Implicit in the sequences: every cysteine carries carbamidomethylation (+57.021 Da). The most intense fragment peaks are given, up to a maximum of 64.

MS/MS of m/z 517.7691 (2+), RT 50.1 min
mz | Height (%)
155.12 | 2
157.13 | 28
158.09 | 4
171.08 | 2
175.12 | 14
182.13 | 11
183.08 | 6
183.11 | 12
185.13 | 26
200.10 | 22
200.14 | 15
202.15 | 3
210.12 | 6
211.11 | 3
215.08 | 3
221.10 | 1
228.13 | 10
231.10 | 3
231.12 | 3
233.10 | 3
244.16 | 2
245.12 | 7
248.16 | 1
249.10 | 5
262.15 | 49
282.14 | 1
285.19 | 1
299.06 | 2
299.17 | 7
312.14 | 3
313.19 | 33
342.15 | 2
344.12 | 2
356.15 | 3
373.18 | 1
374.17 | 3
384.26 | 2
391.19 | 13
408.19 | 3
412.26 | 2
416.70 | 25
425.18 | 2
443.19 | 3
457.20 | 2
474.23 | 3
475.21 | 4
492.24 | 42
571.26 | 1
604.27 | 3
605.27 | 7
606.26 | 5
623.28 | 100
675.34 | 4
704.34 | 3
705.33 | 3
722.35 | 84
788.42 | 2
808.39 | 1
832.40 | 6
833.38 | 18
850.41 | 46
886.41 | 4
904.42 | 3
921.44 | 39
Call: IAQVMTESR
ID confidence: almost certain, 99%
Modifications: none
Formula: C42H75N13O15S
Theoretical neutral mass: 1033.5226 Da
Cleavages seen: 8 of 8
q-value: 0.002
Residues the ladder does not order: none
Fragment assignments:
157.13  a_2
158.09  y_1-NH3
175.12  y_1
185.13  b_2
200.10  int AQ
200.14  int QV-CO
215.08  int MT-H2O
228.13  int QV
231.10  int TE
231.12  int VM
233.10  int MT
245.12  y_2-NH3
262.15  y_2
285.19  a_3
299.17  int AQV
312.14  y_5²⁺
313.19  b_3
373.18  y_3-H2O
374.17  y_3-NH3
384.26  a_4
391.19  y_3
412.26  b_4
416.70  y_7-H2O²⁺
474.23  y_4-H2O
475.21  y_4-NH3
492.24  y_4
605.27  y_5-H2O
606.26  y_5-NH3
623.28  y_5
704.34  y_6-H2O
722.35  y_6
832.40  y_7-H2O
833.38  y_7-NH3
850.41  y_7
904.42  y_8-NH3
921.44  y_8

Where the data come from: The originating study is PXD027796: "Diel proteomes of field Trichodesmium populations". Sample details: organism: Trichodesmium; material: colonies of mixed morphology; setting: open ocean surface, subtropical Atlantic; extract: SDS protein extract, tryptic digest. The enzyme used for digestion was trypsin. The instrument used was Q Exactive HF.